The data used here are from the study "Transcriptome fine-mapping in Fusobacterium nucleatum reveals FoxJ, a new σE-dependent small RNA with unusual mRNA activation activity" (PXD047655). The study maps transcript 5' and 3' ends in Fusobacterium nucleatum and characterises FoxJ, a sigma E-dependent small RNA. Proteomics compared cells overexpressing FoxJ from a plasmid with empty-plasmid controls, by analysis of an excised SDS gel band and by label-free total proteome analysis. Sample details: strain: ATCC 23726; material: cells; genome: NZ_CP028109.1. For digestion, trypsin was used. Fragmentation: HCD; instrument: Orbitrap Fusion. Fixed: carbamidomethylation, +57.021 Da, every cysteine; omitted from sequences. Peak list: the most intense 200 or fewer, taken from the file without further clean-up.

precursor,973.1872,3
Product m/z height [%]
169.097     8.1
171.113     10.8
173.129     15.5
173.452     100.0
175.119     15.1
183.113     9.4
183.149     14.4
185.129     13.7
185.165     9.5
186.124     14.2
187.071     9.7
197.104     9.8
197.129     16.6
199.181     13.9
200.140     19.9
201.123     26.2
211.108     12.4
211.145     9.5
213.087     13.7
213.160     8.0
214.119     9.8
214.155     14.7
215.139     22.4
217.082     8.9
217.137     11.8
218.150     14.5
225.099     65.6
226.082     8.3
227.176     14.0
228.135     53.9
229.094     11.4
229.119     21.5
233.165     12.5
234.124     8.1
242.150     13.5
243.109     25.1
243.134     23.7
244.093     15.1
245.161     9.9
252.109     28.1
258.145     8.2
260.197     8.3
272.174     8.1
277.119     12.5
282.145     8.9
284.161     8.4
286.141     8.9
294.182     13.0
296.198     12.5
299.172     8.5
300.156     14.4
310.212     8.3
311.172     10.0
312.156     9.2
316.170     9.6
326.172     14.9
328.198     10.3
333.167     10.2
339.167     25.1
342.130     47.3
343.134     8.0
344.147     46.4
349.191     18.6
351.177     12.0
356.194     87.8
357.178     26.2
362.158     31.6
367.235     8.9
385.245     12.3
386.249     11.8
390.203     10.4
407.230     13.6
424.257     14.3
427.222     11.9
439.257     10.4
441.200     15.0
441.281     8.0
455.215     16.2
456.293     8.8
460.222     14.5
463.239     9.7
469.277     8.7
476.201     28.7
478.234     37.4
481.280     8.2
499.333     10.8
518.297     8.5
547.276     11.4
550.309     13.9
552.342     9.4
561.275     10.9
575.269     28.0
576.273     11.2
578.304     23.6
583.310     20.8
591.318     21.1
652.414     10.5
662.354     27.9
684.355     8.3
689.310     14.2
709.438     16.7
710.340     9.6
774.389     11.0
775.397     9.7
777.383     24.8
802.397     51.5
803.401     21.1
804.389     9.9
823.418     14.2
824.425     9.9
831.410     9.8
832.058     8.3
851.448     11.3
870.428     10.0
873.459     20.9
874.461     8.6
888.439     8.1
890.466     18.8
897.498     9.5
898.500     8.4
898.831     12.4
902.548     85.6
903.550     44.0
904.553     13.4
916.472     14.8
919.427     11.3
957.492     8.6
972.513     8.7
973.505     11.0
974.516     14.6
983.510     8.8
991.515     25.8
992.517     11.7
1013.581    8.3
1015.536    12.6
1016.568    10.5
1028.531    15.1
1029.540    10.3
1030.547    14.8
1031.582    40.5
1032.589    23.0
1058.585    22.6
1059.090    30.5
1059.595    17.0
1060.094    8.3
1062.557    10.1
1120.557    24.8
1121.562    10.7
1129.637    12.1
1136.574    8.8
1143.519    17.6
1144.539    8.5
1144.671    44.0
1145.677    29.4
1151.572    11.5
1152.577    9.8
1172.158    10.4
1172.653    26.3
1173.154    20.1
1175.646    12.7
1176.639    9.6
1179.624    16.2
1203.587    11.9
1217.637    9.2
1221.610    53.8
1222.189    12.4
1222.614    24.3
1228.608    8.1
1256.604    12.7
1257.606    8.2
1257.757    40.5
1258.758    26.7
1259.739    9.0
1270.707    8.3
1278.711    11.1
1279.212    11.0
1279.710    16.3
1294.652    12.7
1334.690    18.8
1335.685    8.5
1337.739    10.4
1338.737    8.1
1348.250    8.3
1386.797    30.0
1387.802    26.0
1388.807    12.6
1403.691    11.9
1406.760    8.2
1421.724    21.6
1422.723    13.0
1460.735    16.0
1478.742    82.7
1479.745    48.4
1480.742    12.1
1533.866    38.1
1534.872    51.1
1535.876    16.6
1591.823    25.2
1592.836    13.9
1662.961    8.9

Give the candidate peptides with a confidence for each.
SHHNVGGLPEDLKFELLEPLRELFK (prob. 0.99)

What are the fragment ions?
a2 = 197.104; VGG internal = 214.119; b2 = 225.099; GGL internal = 228.135; y2 = 294.182; PED internal = 342.130; PED internal 13C = 343.134; b3-H2O = 344.147; HNV internal = 351.177; b3 = 362.158; FEL internal = 390.203; LPED internal = 455.215; b4 = 476.201; y4-H2O = 518.297; a5 = 547.276; b5 = 575.269; b5 13C = 576.273; PEDLK internal = 583.310; b7 = 689.310; b8 = 802.397; b8 13C = 803.401; y23+++ = 898.500; y23+++ 13C = 898.831; y7 = 902.548; y7 13C = 903.550; y7 13C2 = 904.553; y8-H2O = 1013.581; y8 = 1031.582; y8 13C = 1032.589; y17++ = 1058.585; y17++ 13C = 1059.090; y17++ 13C2 = 1059.595; y17++ 13C3 = 1060.094; b11 = 1143.519; y9 = 1144.671; y9 13C = 1145.677; y20++ = 1172.158; y20++ 13C = 1172.653; y20++ 13C2 = 1173.154; a12 = 1228.608; b12 = 1256.604; b12 13C = 1257.606; y10 = 1257.757; y10 13C = 1258.758; y22++ = 1278.711; y22++ 13C = 1279.212; y22++ 13C2 = 1279.710; y11 = 1386.797; y11 13C = 1387.802; y11 13C2 = 1388.807; y24-H2O++ = 1406.760; y12 = 1533.866; y12 13C = 1534.872; y12 13C2 = 1535.876